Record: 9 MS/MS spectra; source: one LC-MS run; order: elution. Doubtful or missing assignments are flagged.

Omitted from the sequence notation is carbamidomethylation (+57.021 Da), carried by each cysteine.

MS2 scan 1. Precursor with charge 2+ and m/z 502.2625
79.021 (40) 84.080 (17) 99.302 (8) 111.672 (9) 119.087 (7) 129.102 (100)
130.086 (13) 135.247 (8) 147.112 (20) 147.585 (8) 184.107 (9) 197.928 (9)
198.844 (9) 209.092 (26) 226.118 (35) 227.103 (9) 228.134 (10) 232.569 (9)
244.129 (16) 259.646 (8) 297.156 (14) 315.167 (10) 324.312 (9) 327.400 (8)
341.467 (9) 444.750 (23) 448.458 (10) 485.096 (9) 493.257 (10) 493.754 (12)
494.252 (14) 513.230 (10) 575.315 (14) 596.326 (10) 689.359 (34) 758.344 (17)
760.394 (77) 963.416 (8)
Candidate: DKANTNNVK
Probability correct: 99%
Could also be: none found
Share of listed intensity explained: 67%
Marked peaks: 147.112 (y(1)), 575.315 (y(5)), 689.359 (y(6)), 760.394 (y(7)), 444.750 (y(8) 2+), 244.129 (b(2)), 315.167 (b(3)), 758.344 (b(7)), 129.102 (y(1)-H2O), 130.086 (y(1)-NH3), 226.118 (b(2)-H2O), 227.103 (b(2)-NH3), 297.156 (b(3)-H2O), 513.230 (b(5)-NH3), 493.257 (prec-H2O 2+), 493.754 (prec-NH3 2+), 84.080 (immonium K-NH3), 494.252 (prec-NH3 2+ iso1)

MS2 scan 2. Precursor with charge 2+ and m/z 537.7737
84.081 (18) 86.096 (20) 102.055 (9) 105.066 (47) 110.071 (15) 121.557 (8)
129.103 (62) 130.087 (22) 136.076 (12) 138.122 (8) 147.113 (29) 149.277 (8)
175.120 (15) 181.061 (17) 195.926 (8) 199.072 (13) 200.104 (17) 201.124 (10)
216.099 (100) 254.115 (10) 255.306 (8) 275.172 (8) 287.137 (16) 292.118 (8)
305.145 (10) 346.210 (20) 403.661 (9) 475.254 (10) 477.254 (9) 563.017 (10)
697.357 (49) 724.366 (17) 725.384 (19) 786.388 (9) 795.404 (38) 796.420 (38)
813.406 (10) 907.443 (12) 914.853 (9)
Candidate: not identified

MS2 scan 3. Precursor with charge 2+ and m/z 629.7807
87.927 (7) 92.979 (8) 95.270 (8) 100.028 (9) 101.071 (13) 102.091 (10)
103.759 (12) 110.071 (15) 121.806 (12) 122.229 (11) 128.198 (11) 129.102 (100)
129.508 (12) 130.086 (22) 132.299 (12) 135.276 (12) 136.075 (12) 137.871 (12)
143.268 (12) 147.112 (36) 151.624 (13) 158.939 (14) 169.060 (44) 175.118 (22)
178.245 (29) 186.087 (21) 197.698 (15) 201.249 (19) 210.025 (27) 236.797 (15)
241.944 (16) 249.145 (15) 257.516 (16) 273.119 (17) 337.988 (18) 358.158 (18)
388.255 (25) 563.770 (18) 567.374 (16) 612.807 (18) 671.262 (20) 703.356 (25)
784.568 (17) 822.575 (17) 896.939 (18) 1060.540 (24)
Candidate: unassigned

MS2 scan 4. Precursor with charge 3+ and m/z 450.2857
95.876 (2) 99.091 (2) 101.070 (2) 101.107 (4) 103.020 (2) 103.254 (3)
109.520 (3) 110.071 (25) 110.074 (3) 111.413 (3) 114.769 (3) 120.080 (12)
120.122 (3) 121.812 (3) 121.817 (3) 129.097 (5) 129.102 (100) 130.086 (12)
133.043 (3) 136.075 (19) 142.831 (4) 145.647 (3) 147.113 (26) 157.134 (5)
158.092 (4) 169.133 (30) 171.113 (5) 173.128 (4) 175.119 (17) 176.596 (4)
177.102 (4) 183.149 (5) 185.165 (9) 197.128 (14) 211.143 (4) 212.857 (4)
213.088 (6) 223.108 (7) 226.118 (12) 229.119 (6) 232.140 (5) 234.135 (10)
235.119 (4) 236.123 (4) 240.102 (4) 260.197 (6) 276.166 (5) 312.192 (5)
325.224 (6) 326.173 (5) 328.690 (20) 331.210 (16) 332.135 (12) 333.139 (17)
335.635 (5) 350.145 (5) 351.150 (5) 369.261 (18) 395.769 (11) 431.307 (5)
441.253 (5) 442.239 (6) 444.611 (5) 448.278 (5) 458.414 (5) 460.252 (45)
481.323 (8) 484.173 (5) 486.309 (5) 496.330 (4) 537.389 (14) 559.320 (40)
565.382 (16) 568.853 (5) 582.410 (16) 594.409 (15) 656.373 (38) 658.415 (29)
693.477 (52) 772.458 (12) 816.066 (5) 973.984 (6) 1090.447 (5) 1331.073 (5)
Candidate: no reliable match

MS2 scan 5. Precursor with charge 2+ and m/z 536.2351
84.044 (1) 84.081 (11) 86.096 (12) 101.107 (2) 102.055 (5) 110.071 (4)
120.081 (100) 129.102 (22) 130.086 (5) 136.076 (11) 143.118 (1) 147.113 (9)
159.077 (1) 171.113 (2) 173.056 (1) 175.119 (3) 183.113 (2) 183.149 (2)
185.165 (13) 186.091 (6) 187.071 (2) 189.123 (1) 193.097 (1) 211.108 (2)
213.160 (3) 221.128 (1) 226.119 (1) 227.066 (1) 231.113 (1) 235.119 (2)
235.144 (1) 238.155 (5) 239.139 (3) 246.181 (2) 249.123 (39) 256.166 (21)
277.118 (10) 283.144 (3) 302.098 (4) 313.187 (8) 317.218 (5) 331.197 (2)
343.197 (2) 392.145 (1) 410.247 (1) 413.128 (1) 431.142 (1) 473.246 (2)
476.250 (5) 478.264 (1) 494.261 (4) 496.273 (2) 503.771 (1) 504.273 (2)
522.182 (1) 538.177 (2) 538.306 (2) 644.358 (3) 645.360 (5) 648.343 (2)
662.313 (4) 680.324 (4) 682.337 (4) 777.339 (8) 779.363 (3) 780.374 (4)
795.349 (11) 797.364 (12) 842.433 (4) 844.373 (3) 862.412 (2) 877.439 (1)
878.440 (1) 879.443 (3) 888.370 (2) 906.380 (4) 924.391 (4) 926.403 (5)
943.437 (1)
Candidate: none found

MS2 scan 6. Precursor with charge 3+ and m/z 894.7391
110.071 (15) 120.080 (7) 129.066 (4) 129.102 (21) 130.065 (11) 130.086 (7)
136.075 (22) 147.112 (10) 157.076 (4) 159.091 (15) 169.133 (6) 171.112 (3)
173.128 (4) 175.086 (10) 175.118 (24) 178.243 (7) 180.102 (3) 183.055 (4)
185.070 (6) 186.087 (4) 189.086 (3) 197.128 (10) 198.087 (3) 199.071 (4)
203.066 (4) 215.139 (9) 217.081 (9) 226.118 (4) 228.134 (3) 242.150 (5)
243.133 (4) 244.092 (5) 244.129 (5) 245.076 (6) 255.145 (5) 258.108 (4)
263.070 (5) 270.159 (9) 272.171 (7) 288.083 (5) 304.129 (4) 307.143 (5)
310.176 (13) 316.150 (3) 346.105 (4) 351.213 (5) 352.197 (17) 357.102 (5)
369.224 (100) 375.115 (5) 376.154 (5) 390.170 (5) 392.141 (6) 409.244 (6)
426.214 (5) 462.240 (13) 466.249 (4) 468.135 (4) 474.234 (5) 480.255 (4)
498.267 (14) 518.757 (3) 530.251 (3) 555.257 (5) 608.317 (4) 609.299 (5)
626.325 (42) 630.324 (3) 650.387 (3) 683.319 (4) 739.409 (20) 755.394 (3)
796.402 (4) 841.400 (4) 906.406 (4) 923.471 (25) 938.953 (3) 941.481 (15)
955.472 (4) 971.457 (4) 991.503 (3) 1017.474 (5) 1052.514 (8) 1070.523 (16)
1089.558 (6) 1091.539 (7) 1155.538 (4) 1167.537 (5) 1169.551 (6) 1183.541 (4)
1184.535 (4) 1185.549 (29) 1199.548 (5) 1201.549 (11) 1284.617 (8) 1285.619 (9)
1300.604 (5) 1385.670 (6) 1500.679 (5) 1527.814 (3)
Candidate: unassigned

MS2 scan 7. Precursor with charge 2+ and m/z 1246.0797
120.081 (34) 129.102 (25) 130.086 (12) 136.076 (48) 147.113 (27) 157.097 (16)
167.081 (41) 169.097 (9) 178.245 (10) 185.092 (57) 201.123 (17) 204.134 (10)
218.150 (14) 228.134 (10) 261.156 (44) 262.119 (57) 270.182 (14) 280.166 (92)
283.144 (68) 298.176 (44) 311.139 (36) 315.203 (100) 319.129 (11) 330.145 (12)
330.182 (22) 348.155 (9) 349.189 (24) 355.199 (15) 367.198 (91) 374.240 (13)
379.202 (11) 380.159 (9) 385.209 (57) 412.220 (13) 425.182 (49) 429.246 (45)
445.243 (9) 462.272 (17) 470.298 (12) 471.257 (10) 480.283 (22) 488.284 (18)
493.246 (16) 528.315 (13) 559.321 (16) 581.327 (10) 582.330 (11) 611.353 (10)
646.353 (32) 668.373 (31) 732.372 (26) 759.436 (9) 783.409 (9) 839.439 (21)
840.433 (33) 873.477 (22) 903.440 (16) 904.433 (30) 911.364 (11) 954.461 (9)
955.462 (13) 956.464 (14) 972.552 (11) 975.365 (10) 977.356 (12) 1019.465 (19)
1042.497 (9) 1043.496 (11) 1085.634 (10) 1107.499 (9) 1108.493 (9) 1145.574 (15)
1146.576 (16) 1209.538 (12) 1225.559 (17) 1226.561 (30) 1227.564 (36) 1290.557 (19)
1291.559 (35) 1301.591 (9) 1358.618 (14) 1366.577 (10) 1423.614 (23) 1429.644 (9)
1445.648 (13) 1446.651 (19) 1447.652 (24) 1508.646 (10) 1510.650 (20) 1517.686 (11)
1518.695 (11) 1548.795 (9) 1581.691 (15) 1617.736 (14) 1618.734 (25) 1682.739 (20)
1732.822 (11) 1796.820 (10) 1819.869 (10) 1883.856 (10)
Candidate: unknown

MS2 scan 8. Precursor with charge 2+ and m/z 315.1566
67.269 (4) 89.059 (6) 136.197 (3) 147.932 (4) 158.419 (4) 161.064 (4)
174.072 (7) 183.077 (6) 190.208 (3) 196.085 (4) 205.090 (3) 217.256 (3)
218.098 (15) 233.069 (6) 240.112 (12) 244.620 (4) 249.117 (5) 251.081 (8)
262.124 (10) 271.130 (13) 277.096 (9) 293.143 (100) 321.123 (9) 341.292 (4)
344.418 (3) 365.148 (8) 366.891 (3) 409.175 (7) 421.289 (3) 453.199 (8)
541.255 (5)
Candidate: not identified

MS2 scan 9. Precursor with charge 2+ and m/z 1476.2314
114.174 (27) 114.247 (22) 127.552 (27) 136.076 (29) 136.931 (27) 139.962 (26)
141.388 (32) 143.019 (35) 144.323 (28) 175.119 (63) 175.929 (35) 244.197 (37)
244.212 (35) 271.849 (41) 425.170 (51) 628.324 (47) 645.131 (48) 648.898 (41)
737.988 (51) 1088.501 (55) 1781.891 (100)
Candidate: no peptide assigned

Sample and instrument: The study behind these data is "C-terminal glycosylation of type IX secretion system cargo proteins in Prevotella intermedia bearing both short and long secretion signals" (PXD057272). The sample is from Prevotella intermedia ATCC 25611 = DSM 20706. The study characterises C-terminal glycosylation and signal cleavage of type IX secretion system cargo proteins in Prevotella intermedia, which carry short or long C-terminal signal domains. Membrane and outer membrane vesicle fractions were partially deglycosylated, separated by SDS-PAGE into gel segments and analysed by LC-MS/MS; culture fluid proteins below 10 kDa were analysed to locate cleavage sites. Protein cleavage by trypsin. These spectra were measured on Orbitrap Fusion Lumos.